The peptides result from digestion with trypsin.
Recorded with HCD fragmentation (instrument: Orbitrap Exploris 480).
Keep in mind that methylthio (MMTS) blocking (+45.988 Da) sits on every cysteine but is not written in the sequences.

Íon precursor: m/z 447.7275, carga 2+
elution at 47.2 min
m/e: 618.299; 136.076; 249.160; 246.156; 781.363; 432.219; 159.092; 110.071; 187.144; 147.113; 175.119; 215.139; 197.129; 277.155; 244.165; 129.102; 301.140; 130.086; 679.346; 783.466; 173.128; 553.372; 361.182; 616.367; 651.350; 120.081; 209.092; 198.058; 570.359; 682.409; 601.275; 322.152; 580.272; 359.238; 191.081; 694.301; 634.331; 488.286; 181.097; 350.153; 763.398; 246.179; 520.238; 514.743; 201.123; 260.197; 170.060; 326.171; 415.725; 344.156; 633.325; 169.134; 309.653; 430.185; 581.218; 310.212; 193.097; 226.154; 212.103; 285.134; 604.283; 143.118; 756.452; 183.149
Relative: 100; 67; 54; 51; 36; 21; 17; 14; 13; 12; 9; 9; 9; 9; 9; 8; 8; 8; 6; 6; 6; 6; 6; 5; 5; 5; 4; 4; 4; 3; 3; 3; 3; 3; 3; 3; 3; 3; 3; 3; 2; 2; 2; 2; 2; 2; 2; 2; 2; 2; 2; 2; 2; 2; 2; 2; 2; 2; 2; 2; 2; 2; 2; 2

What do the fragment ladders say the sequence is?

The precursor m/z of 447.7275 at charge 2+ translates to a neutral mass of 893.440 Da.

y series, C-terminal residue first, counted from water plus a proton (19.018):
y1 175.119: +156.101 = R
y2 246.156: +71.037 = A
y3 361.182: +115.026 = D
y4 432.219: +71.037 = A
y5 618.299: +186.080 = W
y6 781.363: +163.064 = Y
Remainder from the last y ion to MH+: 113.08 = L/I

So the match is IYWADAR, and its mass works out to 893.440 Da. The masses do not tell L from I, so that choice is not read from the ladders.

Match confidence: 0.99
Assigned peaks: immonium Y 136.076, immonium W 159.092, y1 175.119, y2 246.156, a2 249.160, b2 277.155, y5-NH3^2+ 301.140, y5^2+ 309.653, internal YW-CO 322.152, y3-NH3 344.156, internal YW 350.153, y3 361.182, y4 432.219, y5-NH3 601.275, y5 618.299, y6 781.363